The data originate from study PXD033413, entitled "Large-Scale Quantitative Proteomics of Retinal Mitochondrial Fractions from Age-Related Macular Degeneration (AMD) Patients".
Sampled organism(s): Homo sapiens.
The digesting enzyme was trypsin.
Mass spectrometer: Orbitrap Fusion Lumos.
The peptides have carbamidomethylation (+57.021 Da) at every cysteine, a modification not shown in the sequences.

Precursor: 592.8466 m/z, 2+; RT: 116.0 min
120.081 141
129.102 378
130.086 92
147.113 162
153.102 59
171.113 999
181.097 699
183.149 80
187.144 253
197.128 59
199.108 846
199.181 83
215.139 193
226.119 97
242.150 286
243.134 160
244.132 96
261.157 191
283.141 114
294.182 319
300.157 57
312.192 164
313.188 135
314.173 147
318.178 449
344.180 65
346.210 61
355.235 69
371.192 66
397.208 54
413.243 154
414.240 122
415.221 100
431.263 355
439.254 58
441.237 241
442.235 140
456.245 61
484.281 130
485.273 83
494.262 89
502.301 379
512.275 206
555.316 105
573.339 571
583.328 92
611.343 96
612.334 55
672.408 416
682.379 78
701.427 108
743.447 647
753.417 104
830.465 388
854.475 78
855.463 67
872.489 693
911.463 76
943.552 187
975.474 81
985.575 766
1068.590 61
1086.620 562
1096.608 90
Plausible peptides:
1) GALIEELLQAK (fairly high)
Calculated mass: 1183.6812 Da | Mass error: -2.2 ppm | Matched intensity: 13% | Cleavages seen: 5 of 10 | Precursor neutral mass: 1183.679 Da | Stretches of unproven order: G1-L3, E6-L8, Q9-A10
Interpreted peaks:
129.102  y(1)-H2O
130.086  y(1)-NH3
147.113  y(1)
242.150  b(3)
346.210  y(3)
355.235  b(4)
484.281  b(5)
701.427  y(6)
830.465  y(7)
943.552  y(8)